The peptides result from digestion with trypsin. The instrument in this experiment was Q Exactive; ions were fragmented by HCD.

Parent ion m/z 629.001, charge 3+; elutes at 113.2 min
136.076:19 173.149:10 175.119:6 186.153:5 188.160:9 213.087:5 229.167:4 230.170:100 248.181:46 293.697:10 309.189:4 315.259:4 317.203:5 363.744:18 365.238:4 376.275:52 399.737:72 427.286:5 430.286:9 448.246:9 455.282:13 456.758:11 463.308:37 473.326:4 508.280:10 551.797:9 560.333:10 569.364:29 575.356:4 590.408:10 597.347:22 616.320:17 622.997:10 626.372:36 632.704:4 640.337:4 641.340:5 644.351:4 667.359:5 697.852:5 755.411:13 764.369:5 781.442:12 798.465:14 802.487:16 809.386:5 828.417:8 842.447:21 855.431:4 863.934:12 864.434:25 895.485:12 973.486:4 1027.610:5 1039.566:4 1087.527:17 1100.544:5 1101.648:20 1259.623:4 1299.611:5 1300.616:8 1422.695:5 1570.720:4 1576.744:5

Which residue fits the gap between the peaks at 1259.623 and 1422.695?
Between the peaks lies a gap of 163.072, matching tyrosine (Y), for which the residue mass is 163.063.

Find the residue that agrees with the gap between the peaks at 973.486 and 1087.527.
Spacing 114.041 -> asparagine (N), residue mass 114.043.

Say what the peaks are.
136.076	Y immonium
213.087	internal PD
230.170	whole tag
293.697	b3++
317.203	b1
376.275	y1
399.737	b5++
430.286	b2
448.246	b6-NH3++
456.758	b6++
463.308	y2
569.364	b3-NH3
622.997	precursor-H2O+++
626.372	y3
755.411	y4
781.442	b5-NH3
798.465	b5
842.447	y5
895.485	b6-NH3
973.486	y6
1087.527	y7
1259.623	b9
1299.611	y9
1422.695	b10

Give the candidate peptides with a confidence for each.
* (+229.16)-SIRPDNMSEYSK(+229.16) 0.99

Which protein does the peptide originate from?
Histone deacetylase 1 (HDAC1, Q13547), residues 78 to 89 (shared; other genes: 1).

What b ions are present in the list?
b1, b2, b3, b5, b6, b9 and b10.

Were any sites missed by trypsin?
Zero.